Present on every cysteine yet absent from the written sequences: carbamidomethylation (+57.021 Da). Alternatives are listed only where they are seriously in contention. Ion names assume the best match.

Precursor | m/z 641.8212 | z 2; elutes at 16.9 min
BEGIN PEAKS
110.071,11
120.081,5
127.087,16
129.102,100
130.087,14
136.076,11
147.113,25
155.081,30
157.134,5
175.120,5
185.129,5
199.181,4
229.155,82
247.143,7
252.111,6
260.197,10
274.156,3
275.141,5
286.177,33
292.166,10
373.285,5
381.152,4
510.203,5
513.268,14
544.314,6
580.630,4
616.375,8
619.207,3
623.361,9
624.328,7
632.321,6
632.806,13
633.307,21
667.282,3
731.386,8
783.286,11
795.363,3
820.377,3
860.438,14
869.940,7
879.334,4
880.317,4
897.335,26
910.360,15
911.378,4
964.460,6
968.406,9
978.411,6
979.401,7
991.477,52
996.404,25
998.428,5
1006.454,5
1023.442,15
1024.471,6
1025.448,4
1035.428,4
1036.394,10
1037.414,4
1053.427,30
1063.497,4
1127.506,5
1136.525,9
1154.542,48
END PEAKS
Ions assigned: y1 +K 147.113, y2 +L 260.197, y3 +L 373.285, y5 +NE 616.375, y6 +D 731.386, y7 +E 860.438, y8 +M 991.477, y9 +Y 1154.542, b2 +KY 292.166, b5 +MED 667.282, b7 +NE 910.360, b8 +L 1023.442, b9 +L 1136.525, y1-H2O 129.102, y1-NH3 130.087, b2-H2O 274.156, b2-NH3 275.141, parent-H2O^2+ 632.806, parent-NH3^2+ 633.307, Imm-Y 136.076
Suggested sequence: KYMEDNELLK (confidence 0.99)
Modified residues: none | Formula: C56H91N13O19S | Theoretical neutral mass: 1281.6275 Da | Share of listed intensity explained: 46%

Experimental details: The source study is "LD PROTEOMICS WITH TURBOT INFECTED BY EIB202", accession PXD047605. The sample under study is from Scophthalmus maximus. Experimental condition: material: liver lipid droplets; time: 48 hours post-injection; treatment: PBS injection (control). Proteolysis was carried out with trypsin. Instrument: Q Exactive HF; fragmentation: HCD.